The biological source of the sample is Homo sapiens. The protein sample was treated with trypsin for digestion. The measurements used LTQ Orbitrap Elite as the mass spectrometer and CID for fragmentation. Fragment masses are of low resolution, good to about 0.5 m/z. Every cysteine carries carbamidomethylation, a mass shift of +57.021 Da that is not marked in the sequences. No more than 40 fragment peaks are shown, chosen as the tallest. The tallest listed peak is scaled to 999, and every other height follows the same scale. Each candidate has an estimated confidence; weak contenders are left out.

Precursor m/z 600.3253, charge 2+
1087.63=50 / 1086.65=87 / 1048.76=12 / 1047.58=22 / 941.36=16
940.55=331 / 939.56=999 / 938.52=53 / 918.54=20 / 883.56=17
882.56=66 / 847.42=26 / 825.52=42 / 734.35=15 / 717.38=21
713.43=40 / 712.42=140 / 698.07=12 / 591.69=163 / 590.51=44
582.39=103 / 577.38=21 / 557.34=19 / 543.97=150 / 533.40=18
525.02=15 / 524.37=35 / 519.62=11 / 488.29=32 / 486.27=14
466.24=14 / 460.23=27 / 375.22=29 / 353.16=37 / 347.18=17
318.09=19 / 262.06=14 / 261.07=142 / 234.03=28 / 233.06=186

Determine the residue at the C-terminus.
K, that is, lysine.

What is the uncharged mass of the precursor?
With 1.00728 as the proton mass, (m/z − 1.00728) × 2 = 1198.636 Da.

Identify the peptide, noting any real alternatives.
IFGGLDMLAEK(+6.02) 99%

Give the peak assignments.
233.06 = a2, 261.07 = b2, 353.16 = y3, 375.22 = b4, 488.29 = b5, 543.97 = y10^2, 591.69 = precursor-H2O^2, 712.42 = y6, 713.43 = y6 iso1, 717.38 = b7-NH3, 825.52 = y7, 847.42 = b8, 882.56 = y8, 883.56 = y8 iso1, 918.54 = b9, 939.56 = y9, 940.55 = y9 iso1, 1047.58 = b10, 1048.76 = b10 iso1, 1086.65 = y10, 1087.63 = y10 iso1

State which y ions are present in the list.
y3, y6, y7, y8, y9 and y10.